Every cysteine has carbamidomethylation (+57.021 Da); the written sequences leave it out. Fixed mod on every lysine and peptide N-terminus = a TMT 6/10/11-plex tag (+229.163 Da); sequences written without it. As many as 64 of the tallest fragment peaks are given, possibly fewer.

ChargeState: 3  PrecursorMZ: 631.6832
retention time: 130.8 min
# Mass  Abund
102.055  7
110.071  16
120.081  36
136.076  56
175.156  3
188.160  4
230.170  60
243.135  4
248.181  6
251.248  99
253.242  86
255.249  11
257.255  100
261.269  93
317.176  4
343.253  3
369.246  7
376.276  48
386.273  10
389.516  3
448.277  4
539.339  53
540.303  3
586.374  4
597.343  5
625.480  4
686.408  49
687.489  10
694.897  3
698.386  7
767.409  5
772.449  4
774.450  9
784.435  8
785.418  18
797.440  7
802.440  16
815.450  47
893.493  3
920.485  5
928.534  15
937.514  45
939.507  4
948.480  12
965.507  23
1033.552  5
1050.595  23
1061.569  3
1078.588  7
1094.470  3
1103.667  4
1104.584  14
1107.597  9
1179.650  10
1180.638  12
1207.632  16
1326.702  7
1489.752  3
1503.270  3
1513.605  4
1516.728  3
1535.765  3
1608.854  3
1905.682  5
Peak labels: 376.28 y1, 539.34 y2, 686.41 y3, 815.45 y4, 928.53 y5, 386.27 b1, 802.44 b5, 965.51 b6, 1078.59 b7, 1207.63 b8, 797.44 y4-H2O, 1489.75 y10-H2O, 597.34 b3-NH3, 698.39 b4-NH3, 784.44 b5-H2O, 785.42 b5-NH3, 948.48 b6-NH3, 1061.57 b7-NH3, 586.37 a3, 774.45 a5, 937.51 a6, 1050.60 a7, 102.06 imm(E), 120.08 imm(F), 136.08 imm(Y), 230.17 whole tag
Plausible peptides:
#1 RPMTSYLEFYK (prob. 0.99)
Formula: C83[13C]8H139N17[15N]2O22S | Monoisotopic mass: 1892.0272 Da | Error: +0.3 ppm | Explained intensity: 51% | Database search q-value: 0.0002 | Observed mass: 1892.028 Da

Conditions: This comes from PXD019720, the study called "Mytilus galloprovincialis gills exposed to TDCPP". Sample from Mytilus galloprovincialis. Sample details: run type: fraction series; material: gills; mixed conditions: control, solvent control (acetone) and TDCPP 10 µg/L at 7 and 28 days; extract: high pH reversed-phase peptide fraction; fraction: fraction 7. The enzyme used for digestion was trypsin. MS/MS acquired on LTQ Orbitrap Elite.